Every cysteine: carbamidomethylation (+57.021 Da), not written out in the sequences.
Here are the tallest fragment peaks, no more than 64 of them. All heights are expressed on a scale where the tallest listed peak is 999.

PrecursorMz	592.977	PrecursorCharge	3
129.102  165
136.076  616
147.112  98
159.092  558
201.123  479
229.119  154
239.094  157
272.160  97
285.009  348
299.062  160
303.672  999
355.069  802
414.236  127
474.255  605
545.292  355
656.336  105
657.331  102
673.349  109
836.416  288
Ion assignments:
y1 +K	147.112
y4 +PTE	474.255
y5 +A	545.292
y6 +Q	673.349
y7 +Y	836.416
b5	414.236
y1-H2O	129.102
y4-NH3²⁺	229.119
int. IS	201.123
int. AIS	272.160
imm. Y	136.076
imm. W	159.092
Peptide call: AAISAILDWYQAPTEK (highly likely, 90%)
Molecular formula: C82H125N19O25
Share of listed intensity explained: 58%
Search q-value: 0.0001
Order not shown by the fragments: A1-A5, I6-W9, P13-E15

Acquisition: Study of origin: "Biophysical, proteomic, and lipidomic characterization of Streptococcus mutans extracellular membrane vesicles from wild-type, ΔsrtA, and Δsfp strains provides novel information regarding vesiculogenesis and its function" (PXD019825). Biological source: Streptococcus mutans serotype C. Sample details: material: cytoplasmic membrane; medium: Terleckyj defined medium; genotype: wild type. Digestion protease: trypsin. Instrument | Q Exactive HF.